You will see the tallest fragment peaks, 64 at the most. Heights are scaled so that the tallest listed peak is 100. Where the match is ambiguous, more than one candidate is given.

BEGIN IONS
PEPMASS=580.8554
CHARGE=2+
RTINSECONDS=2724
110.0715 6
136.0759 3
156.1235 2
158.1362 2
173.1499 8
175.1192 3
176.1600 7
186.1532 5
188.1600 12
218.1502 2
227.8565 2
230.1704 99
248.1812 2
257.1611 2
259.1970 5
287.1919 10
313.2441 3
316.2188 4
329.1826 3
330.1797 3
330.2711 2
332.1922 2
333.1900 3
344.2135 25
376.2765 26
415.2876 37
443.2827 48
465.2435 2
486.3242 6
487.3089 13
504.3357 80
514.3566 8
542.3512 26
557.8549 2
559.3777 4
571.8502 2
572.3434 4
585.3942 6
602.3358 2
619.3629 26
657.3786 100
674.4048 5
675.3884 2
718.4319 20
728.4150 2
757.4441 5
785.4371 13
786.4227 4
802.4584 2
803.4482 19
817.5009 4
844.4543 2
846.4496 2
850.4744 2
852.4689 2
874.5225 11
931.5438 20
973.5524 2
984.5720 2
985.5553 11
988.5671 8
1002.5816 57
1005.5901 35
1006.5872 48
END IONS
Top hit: (+229.16)-GGVVDQK(+229.16)
Estimated confidence: high
Precursor error: -0.4 ppm
Intensity explained: 65%
Cleavages seen: 6 of 6
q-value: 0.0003
Neutral mass: 1159.696 Da
Residues the ladder does not order: none
Assigned peaks:
- intact tag, 230.1704
- a1, 259.1970
- b1, 287.1919
- a2, 316.2188
- b2, 344.2135
- y1, 376.2765
- a3, 415.2876
- b3, 443.2827
- y2-H2O, 486.3242
- y2-NH3, 487.3089
- y2, 504.3357
- a4, 514.3566
- b4, 542.3512
- parent-H2O++, 571.8502
- parent-NH3++, 572.3434
- y3-NH3, 602.3358
- y3, 619.3629
- b5, 657.3786
- y4, 718.4319
- a6, 757.4441
- b6, 785.4371
- y5, 817.5009
- y6, 874.5225

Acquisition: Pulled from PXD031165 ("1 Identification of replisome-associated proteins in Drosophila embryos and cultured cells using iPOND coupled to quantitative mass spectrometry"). Organism(s): Drosophila melanogaster. Conditions of this sample: extract: iPOND streptavidin pull-down of EdU-labelled nascent chromatin; multiplexed conditions: EdU pulse and thymidine chase replicates. enzyme=trypsin. Precursor fragmentation: HCD.